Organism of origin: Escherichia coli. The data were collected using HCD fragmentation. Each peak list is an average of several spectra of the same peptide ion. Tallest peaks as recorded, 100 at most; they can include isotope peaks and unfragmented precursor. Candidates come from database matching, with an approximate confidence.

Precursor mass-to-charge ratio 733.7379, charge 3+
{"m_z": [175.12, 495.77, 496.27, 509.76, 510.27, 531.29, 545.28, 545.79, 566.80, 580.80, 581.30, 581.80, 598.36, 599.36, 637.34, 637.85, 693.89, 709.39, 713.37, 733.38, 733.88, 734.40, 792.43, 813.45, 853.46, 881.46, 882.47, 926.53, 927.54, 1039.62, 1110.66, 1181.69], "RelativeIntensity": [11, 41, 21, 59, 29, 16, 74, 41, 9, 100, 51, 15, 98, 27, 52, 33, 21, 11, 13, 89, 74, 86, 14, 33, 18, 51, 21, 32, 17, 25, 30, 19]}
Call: GGSIGRGGAPAHAALLSQPPGSLK (prob. 0.90)
Mods: none
Bond coverage: 8 of 23
Protein match: Phosphoenolpyruvate carboxylase (ppc, P00864)
Location: 582-605
Species: Escherichia coli
Residues the ladder does not order: G1-A9, P10-A11, S17-Q18, P19-K24
Peak annotations:
598.36  y6
813.45  y8
926.53  y9
1039.62  y10
1110.66  y11
1181.69  y12
713.37  b9
881.46  b11
509.76  b12^2
545.28  b13^2
580.80  b14^2
637.34  b15^2
693.89  b16^2
709.39  y7-NH3
853.46  a11
510.27  b12^2 13C
545.79  b13^2 13C
581.30  b14^2 13C
581.80  b14^2 13C2
599.36  y6 13C
637.85  b15^2 13C
882.47  b11 13C
927.54  y9 13C